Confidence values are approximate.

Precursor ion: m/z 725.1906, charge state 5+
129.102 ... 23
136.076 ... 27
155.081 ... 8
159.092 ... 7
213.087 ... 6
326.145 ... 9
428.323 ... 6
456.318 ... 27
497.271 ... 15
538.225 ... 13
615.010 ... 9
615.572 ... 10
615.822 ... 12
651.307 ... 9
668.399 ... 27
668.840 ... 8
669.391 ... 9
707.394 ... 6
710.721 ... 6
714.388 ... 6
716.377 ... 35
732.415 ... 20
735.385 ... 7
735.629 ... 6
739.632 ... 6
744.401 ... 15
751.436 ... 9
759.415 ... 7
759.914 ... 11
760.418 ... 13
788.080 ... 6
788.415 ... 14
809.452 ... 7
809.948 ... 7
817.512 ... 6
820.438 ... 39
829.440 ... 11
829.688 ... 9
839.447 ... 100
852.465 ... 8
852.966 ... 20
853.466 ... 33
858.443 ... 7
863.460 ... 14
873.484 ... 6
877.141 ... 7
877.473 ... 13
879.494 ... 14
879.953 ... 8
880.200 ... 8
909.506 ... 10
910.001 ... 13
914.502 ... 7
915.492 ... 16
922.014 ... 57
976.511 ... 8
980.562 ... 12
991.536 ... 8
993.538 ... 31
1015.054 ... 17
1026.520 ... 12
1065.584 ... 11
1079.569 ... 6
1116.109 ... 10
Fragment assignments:
mz,ion
732.415,y7+
863.460,y8+
1026.520,y9+
873.484,y16++
922.014,y17++
615.010,y17+++
1015.054,y18++
1065.584,y19++
1116.109,y20++
744.401,y20+++
788.080,y21+++
820.438,y22+++
839.447,y23+++
877.141,y24+++
456.318,b4+
668.399,b6+
879.494,b8+
993.538,b9+
497.271,b9++
710.721,b19+++
129.102,y1-H2O+
976.511,b9-NH3+
788.415,b15-H2O++
428.323,a4+
155.081,int. GP
213.087,int. PD
326.145,int. PNN
538.225,int. PDPNN
651.307,int. PDPNNI
136.076,immonium Y
159.092,immonium W
877.473,y24+++ 13C
Interpretation: KITIPDPNNIGPMTTWPPRKPGAIYMGGFRAPK
Confidence in the match: 0.99
Calculated monoisotopic mass: 3620.9112 Da; Explained intensity: 63%; Backbone bonds with an ion: 16 of 32; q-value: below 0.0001; Neutral mass: 3620.917 Da

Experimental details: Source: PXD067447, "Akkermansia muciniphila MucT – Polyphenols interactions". Source organism: Akkermansia muciniphila ATCC BAA-835. Experimental condition: strain: MucT (ATCC BAA-835); material: cells; medium: basal medium; treatment: vehicle control; time: 21 h. The digestion used trypsin. Instrument: Orbitrap Exploris 480, HCD.